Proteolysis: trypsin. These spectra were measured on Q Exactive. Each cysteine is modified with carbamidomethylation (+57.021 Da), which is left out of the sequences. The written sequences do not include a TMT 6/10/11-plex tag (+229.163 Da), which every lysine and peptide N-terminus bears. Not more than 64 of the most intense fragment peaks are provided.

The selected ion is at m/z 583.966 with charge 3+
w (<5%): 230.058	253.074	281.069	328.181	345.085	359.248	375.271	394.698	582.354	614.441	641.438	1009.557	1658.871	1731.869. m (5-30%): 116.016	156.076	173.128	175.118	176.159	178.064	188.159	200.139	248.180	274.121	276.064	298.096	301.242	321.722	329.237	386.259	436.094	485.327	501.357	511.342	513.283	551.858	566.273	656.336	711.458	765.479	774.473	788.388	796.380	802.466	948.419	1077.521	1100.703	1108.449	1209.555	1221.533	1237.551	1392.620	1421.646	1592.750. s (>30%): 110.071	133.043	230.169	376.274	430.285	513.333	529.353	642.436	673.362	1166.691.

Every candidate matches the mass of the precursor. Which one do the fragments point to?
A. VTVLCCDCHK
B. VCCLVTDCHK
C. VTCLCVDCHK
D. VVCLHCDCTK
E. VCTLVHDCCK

A (VTVLCCDCHK). Counting the matched b and y ions gives 16 for A, 9 for B, 10 for C, 3 for D and 5 for E.

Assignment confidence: confident, 99%
Annotation:
513.333 → y(2)
376.274 → y(1)
230.169 → tag ion
133.043 → imm(C(cam))
529.353 → b(3)
642.436 → b(4)
110.071 → imm(H)
673.362 → y(3)
430.285 → b(2)
948.419 → y(5)
1077.521 → b(7)
1108.449 → y(6)
329.237 → b(1)
656.336 → y(3)-NH3
1221.533 → y(7)
802.466 → b(5)
788.388 → y(4)
301.242 → a(1)
436.094 → internal CCD
501.357 → a(3)
298.096 → internal CH
1237.551 → b(8)
276.064 → internal CD
511.342 → b(3)-H2O
774.473 → a(5)
1421.646 → y(9)
1209.555 → a(8)
274.121 → internal LC
614.441 → a(4)
394.698 → y(4)(2+)
359.248 → y(1)-NH3